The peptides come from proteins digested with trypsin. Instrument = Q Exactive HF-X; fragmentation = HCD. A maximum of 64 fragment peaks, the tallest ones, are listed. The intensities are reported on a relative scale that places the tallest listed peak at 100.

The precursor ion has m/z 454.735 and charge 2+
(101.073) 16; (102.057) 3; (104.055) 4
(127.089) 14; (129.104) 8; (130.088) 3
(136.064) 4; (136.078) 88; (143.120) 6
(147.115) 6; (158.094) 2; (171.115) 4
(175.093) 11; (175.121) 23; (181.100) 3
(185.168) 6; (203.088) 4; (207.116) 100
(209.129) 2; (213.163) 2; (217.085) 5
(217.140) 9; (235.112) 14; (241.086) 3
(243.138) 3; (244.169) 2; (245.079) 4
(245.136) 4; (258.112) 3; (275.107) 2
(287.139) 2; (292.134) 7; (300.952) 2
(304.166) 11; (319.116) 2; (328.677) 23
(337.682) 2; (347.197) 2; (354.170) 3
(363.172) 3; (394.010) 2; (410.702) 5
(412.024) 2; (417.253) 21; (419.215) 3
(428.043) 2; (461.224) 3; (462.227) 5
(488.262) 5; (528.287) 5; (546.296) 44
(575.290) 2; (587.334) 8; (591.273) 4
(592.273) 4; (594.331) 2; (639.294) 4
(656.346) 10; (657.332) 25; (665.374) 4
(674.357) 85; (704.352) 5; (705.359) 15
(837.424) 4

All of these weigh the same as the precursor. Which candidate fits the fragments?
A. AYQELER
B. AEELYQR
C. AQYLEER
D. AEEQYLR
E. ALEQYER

Option: A; peptide: AYQELER. Matching b and y ions: 10 for A, 3 for B, 6 for C, 3 for D and 4 for E.

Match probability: 99%
Peak identities:
- imm(Q), 101.073
- imm(E), 102.057
- imm(Y), 136.078
- y1-NH3, 158.094
- y1, 175.121
- a2, 207.116
- b2, 235.112
- int EL, 243.138
- int QE, 258.112
- y2-NH3, 287.139
- int YQ, 292.134
- y2, 304.166
- y5-H2O++, 328.677
- y5++, 337.682
- b3, 363.172
- y6-NH3++, 410.702
- y3, 417.253
- y6++, 419.215
- y4-H2O, 528.287
- y4, 546.296
- y5-H2O, 656.346
- y5-NH3, 657.332
- y5, 674.357
- y6, 837.424
Another precursor seems to contribute: AMIEDAEK [z=2] - y1 147.115, b2 203.088, y3 347.197, y4 462.227, y5 591.273, y6 704.352